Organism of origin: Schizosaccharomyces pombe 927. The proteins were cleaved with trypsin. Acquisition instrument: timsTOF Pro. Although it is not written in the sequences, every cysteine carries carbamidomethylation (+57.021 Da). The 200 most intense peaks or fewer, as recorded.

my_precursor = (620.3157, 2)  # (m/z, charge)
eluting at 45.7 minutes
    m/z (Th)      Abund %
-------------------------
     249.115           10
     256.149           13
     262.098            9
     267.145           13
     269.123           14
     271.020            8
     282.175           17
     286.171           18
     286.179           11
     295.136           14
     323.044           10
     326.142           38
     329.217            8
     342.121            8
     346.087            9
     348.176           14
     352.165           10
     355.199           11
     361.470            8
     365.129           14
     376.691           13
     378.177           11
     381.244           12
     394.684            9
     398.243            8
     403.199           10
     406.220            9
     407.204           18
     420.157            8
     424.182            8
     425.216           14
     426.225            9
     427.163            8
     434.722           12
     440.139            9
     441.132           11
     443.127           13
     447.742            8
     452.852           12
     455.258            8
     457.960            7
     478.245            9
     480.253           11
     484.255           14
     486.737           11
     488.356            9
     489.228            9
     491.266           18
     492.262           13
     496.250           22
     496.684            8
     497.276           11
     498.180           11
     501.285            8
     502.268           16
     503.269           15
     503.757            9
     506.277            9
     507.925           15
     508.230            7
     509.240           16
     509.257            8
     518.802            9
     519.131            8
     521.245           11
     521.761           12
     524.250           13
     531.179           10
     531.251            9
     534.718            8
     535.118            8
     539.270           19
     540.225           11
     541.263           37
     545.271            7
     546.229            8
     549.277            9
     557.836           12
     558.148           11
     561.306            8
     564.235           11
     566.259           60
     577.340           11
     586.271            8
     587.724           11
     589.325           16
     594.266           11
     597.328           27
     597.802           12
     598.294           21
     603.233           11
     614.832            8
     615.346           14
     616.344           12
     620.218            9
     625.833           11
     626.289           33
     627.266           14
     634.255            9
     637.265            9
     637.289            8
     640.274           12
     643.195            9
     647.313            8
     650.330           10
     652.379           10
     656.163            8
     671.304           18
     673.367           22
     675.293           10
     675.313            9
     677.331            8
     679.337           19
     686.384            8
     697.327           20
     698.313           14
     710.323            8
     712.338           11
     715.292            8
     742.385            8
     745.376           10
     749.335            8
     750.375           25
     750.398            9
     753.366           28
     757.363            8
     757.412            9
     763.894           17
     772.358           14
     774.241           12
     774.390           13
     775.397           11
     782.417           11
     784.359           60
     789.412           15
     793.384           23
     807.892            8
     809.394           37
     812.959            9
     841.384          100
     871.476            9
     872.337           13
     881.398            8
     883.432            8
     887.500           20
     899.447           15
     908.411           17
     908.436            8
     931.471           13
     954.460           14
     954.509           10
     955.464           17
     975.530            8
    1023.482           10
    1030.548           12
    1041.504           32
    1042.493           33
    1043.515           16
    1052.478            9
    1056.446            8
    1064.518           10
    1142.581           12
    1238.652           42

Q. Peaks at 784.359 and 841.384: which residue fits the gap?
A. The gap equals 57.025 and corresponds to glycine (G), which has a residue mass of 57.021.

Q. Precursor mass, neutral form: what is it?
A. Neutral mass: 1238.617 Da; formula: (m/z − 1.00728) × 2.

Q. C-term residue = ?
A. It is arginine (R).

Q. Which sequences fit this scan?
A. VVSLGSASSGGYR
Probability correct: 99%
Also possible: -

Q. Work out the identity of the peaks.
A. 626.289 y6, 697.327 y7, 784.359 y8, 841.384 y9, 954.460 y10, 1041.504 y11, 521.245 y11^2, 286.179 b3, 378.177 y3-NH3, 1023.482 y11-H2O, 381.244 b4-H2O, 955.464 y10 M+1

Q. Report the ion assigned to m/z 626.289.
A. It is y6 at m/z 626.289: the last 6 residues (SSGGYR), charge 1+.